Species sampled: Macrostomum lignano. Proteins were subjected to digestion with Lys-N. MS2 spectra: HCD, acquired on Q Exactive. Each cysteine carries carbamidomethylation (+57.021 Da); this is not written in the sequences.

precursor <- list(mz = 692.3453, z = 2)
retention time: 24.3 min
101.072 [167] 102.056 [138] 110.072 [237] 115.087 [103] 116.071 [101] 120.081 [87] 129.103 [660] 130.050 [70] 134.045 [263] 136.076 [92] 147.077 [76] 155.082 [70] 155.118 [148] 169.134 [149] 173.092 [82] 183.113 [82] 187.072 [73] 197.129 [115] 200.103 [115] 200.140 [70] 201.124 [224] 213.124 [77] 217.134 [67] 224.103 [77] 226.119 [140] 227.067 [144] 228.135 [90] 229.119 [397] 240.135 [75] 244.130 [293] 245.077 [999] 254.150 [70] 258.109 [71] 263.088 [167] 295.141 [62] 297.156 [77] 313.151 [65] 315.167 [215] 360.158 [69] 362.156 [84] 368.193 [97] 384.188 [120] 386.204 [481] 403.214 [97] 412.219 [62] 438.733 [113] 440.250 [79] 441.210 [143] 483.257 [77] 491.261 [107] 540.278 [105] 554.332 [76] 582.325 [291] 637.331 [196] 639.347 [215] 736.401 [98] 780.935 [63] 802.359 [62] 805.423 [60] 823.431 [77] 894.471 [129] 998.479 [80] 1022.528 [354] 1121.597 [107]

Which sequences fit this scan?
KDAAPVGPSAQVED (99%)

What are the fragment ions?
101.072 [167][imm. Q] 102.056 [138][imm. E] 110.072 [237][none] 115.087 [103][none] 116.071 [101][none] 120.081 [87][none] 129.103 [660][none] 130.050 [70][none] 134.045 [263][y1] 136.076 [92][none] 147.077 [76][none] 155.082 [70][int GP] 155.118 [148][none] 169.134 [149][int PV-CO] 173.092 [82][none] 183.113 [82][none] 187.072 [73][int DA] 197.129 [115][int PV] 200.103 [115][int AQ] 200.140 [70][int QV-CO] 201.124 [224][int VE-CO] 213.124 [77][none] 217.134 [67][none] 224.103 [77][none] 226.119 [140][b2-H2O] 227.067 [144][none] 228.135 [90][int QV] 229.119 [397][int VE] 240.135 [75][int AAP] 244.130 [293][b2] 245.077 [999][y2-H2O] 254.150 [70][int PVG] 258.109 [71][int DAA] 263.088 [167][y2] 295.141 [62][none] 297.156 [77][b3-H2O] 313.151 [65][int GPSA] 315.167 [215][b3] 360.158 [69][none] 362.156 [84][y3] 368.193 [97][b4-H2O] 384.188 [120][int PSAQ] 386.204 [481][b4] 403.214 [97][b9-H2O++] 412.219 [62][b9++] 438.733 [113][b10-H2O++] 440.250 [79][none] 441.210 [143][none] 483.257 [77][b5] 491.261 [107][none] 540.278 [105][none] 554.332 [76][a6] 582.325 [291][b6] 637.331 [196][none] 639.347 [215][b7] 736.401 [98][b8] 780.935 [63][none] 802.359 [62][y8] 805.423 [60][b9-H2O] 823.431 [77][b9] 894.471 [129][b10] 998.479 [80][y10] 1022.528 [354][b11] 1121.597 [107][b12]

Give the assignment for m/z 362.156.
The signal at m/z 362.156 is annotated y3: the last 3 residues (VED), charge 1+.

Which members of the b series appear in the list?
b2, b3, b4, b5, b6, b7, b8, b9, b10, b11 and b12.